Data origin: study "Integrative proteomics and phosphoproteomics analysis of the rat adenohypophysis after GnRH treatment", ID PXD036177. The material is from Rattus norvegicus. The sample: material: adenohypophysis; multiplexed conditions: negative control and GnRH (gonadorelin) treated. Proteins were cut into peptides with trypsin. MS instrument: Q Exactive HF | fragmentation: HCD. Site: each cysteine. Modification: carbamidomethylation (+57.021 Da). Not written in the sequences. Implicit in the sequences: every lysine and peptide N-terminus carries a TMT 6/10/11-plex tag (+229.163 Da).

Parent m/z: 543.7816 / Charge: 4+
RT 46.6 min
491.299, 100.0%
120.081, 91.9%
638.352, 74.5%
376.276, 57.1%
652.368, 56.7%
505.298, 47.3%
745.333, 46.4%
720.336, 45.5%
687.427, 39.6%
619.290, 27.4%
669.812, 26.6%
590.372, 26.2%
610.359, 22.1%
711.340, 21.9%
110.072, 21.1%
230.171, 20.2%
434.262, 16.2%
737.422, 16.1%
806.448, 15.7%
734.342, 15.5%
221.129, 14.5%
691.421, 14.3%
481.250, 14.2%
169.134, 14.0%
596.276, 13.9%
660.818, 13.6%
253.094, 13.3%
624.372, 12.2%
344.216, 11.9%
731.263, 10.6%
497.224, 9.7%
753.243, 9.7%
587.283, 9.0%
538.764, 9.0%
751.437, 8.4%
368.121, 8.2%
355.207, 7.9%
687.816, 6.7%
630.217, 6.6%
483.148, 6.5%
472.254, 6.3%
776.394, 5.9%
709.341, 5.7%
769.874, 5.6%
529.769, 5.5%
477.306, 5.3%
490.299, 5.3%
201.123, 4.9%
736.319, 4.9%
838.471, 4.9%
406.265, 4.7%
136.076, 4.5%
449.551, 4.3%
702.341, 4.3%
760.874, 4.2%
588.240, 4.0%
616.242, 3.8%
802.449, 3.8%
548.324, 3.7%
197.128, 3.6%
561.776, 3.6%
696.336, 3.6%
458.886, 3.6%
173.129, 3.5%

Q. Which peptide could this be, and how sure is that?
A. GFAFVTFDDHDTVDK
Estimated probability: 99%

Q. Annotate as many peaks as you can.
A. 491.299 (y2), 120.081 (immonium F), 376.276 (y1), 652.368 (b4), 505.298 (b3), 590.372 (y3), 711.340 (y10++), 110.072 (immonium H), 230.171 (whole tag), 434.262 (b2), 806.448 (y5), 691.421 (y4), 660.818 (y9++), 253.094 (int. DH), 624.372 (a4), 587.283 (y8++), 751.437 (b5), 368.121 (int. DDH), 483.148 (int. DDHD), 472.254 (y6++), 529.769 (y7++), 477.306 (a3), 201.123 (int. VT), 406.265 (a2), 702.341 (y10-H2O++), 760.874 (y11++), 173.129 (int. VT-CO)

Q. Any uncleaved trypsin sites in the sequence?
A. Count: 0.

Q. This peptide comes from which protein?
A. Heterogeneous nuclear ribonucleoprotein A3 (Hnrnpa3, Q6URK4), residues 168 to 182; number of other genes with the same peptide: 5.